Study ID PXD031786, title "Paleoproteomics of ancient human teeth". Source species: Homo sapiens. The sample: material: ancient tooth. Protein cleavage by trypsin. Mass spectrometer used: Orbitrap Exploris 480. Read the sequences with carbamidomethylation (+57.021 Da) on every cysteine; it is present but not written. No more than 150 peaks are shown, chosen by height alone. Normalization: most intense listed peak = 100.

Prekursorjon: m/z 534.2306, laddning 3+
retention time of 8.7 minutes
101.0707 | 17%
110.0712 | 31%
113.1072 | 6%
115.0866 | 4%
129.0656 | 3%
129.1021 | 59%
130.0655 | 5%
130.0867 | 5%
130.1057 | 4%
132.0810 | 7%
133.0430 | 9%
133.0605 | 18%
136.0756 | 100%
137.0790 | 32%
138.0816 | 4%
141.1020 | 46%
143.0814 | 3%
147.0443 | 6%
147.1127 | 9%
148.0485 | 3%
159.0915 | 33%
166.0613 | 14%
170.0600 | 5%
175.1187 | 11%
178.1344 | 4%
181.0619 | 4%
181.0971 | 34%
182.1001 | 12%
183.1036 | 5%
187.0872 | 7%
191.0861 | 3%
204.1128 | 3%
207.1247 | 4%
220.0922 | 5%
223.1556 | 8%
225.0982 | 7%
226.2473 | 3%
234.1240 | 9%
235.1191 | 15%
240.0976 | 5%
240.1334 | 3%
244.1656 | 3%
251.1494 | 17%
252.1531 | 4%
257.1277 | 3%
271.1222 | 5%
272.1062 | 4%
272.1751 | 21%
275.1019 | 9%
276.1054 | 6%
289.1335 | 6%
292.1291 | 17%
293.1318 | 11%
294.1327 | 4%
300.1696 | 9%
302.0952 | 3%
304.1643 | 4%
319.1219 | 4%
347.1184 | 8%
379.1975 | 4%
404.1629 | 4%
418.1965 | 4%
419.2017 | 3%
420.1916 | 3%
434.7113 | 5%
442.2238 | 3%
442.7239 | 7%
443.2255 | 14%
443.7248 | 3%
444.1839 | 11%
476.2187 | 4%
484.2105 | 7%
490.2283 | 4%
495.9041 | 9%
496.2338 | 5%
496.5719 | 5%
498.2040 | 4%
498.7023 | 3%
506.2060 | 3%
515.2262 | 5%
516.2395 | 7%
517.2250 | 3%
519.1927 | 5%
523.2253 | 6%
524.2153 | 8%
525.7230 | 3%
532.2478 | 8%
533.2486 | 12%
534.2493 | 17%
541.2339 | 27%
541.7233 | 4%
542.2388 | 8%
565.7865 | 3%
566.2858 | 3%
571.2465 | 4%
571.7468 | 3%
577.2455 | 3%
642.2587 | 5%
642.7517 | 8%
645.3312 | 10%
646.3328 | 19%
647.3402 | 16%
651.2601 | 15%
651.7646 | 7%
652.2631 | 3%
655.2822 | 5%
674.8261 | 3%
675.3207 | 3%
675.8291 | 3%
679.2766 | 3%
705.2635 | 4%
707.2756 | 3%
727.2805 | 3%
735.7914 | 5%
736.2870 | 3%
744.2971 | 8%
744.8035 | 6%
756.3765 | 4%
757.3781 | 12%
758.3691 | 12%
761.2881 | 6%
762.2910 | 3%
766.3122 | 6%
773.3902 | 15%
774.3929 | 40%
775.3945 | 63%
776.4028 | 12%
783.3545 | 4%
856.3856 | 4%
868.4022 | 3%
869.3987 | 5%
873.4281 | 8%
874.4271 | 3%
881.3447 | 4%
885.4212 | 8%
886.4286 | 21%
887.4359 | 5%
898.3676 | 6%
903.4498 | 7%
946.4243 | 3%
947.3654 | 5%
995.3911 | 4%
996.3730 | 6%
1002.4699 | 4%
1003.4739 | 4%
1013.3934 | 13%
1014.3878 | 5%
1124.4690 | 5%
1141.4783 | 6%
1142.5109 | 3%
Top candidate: IWCKDDQNPHSSN 0.99
Modified residues: only the fixed ones | Elemental formula: C66H97N21O24S | Monoisotopic mass: 1599.6736 Da | Explained intensity: 24% | Backbone bonds with an ion: 10 of 12 | Protein's organism: Bos taurus | Observed mass: 1599.670 Da | Peptide ends: one end was not made by the enzyme | Stretches of unproven order: D6-Q7, H10-S11
Fragment annotation:
101.0707: Q immonium
110.0712: H immonium
133.0430: C(cam) immonium
133.0605: y_1
159.0915: W immonium
220.0922: y_2
271.1222: y_5++
272.1751: a_2
300.1696: b_2
444.1839: y_4
523.2253: y_5-H2O
524.2153: y_5-NH3
541.2339: y_5
542.2388: y_5 isotope
571.2465: y_10++
571.7468: y_10++ isotope
642.2587: y_11-H2O++
642.7517: y_11-NH3++
651.2601: y_11++
651.7646: y_11++ isotope
652.2631: y_11++ 2nd isotope
655.2822: y_6
735.7914: y_12-NH3++
736.2870: y_12-NH3++ isotope
744.2971: y_12++
744.8035: y_12++ isotope
766.3122: y_7-NH3
881.3447: y_8-NH3
898.3676: y_8
995.3911: y_9-H2O
996.3730: y_9-NH3
1013.3934: y_9
1014.3878: y_9 isotope
1124.4690: y_10-NH3
1141.4783: y_10